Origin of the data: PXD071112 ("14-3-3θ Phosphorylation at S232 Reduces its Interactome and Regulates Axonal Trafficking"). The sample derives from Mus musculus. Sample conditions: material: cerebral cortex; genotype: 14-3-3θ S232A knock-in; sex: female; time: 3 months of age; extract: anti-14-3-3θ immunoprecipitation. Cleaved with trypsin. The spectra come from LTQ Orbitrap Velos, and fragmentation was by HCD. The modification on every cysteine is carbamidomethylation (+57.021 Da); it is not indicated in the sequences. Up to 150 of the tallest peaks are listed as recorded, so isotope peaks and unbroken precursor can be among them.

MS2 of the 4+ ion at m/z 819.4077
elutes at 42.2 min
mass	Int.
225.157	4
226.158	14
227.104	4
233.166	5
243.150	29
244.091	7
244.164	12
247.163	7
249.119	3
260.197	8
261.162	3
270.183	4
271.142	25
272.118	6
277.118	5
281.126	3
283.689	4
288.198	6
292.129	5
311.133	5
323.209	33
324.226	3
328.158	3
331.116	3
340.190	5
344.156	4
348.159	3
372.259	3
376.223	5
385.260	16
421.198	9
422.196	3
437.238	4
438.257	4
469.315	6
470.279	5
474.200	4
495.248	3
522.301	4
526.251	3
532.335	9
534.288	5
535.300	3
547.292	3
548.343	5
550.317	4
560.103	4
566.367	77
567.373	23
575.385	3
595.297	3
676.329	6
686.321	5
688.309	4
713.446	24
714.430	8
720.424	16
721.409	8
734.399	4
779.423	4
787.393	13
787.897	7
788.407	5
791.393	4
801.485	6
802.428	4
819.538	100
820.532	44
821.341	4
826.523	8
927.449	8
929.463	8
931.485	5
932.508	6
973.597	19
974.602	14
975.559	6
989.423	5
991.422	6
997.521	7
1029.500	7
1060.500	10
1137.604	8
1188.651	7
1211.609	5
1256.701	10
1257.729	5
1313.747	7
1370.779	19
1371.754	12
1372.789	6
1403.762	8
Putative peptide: VPRDCGCKPCICTVPEVSSVFIFPPKPK
Assignment confidence: good, 90%
Molecular formula: C145H232N38O40S4; Calculated mass: 3273.6171 Da; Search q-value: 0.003; Stretches of unproven order: V1-V20, P27-K28
Fragment assignments:
226.158  y2-H2O
244.164  y2
283.689  y5²⁺
323.209  PPK internal
372.259  y3
469.315  y4
470.279  FPPK internal
566.367  y5
567.373  y5+i
713.446  y6
826.523  y7
973.597  y8
974.602  y8+i